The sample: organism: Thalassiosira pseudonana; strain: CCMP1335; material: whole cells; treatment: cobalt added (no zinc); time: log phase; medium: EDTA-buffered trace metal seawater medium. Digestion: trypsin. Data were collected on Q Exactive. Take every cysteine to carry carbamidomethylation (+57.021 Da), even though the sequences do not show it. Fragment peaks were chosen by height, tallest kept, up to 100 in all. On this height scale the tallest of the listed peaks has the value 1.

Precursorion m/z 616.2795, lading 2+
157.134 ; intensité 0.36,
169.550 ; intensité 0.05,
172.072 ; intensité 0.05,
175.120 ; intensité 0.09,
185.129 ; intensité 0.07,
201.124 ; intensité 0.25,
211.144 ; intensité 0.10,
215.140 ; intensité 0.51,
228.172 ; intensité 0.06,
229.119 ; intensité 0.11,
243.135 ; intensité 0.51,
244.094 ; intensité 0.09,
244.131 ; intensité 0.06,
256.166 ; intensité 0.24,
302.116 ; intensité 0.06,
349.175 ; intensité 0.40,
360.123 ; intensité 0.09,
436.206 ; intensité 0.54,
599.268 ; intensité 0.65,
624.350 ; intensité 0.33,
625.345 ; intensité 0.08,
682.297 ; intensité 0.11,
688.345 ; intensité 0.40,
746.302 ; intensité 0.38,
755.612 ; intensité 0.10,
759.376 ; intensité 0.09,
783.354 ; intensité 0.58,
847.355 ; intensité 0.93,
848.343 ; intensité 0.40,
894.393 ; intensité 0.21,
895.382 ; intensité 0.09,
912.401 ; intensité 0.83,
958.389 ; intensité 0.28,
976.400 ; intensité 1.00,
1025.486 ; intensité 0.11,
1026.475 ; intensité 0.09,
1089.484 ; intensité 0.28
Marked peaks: 349.175 -> y3 +SDK, 436.206 -> y4 +S, 599.268 -> y5 +Y, 746.302 -> y6 +M(ox), 847.355 -> y7 +T, 976.400 -> y8 +E, 1089.484 -> y9 +I, 256.166 -> b3 +AAI, 244.131 -> y2-H2O, 783.354 -> y7-CH4SO, 912.401 -> y8-CH4SO, 958.389 -> y8-H2O, 1025.486 -> y9-CH4SO, 228.172 -> a3, 157.134 -> internal-AI-CO, 185.129 -> internal-AI, 215.140 -> internal-IE-CO, 243.135 -> internal-IE
Rank 1: AAIETM(ox)YSSDK [confident, 99%]
PTMs: oxidation on M6
Share of listed intensity explained: 74%
Backbone bonds with an ion: 7 of 10
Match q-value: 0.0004
Order not shown by the fragments: S9-K11